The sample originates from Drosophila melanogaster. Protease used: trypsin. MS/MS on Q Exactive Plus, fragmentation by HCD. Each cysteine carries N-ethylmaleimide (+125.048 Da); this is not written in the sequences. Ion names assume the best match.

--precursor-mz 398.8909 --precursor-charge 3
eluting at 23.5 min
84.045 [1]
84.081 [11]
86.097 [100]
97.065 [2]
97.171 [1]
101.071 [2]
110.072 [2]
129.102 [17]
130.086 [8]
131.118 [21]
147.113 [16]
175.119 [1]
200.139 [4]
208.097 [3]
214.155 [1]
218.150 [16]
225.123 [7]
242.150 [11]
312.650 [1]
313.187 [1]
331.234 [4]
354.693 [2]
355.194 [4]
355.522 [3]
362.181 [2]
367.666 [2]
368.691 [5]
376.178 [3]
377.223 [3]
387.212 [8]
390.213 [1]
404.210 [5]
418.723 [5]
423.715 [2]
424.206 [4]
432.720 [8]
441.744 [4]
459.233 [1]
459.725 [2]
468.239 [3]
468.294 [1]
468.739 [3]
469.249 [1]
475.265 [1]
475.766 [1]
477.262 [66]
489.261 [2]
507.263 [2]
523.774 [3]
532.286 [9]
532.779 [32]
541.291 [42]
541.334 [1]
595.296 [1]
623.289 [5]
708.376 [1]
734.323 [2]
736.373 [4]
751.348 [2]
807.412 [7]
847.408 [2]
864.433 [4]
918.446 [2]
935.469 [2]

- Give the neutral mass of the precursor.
  Multiplying (m/z − 1.00728) by 3 gives a neutral mass of 1193.651 Da.

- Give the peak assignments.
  [(147.11, "y1+"), (218.15, "y2+"), (331.23, "y3+"), (468.29, "y4+"), (377.22, "y6++"), (441.74, "y7++"), (477.26, "y8++"), (541.29, "y9++"), (242.15, "b2+"), (313.19, "b3+"), (864.43, "b7+"), (432.72, "b7++"), (489.26, "b8++"), (129.10, "y1-H2O+"), (130.09, "y1-NH3+"), (200.14, "y2-H2O+"), (532.29, "y9-H2O++"), (532.78, "y9-NH3++"), (225.12, "b2-NH3+"), (847.41, "b7-NH3+"), (423.72, "b7-H2O++"), (424.21, "b7-NH3++"), (214.16, "a2+"), (84.05, "immonium E-H2O"), (84.08, "immonium K-NH3"), (86.10, "immonium L/I"), (101.07, "immonium Q"), (110.07, "immonium H")]

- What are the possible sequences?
    LQAEREHLAK, 99%

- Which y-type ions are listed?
  y1, y2, y3, y4, y6, y7, y8 and y9.

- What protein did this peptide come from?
  Nucleoprotein TPR (Mgtor, A1Z8P9), residues 1364 to 1373.

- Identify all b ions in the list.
  b2, b3, b7 and b8.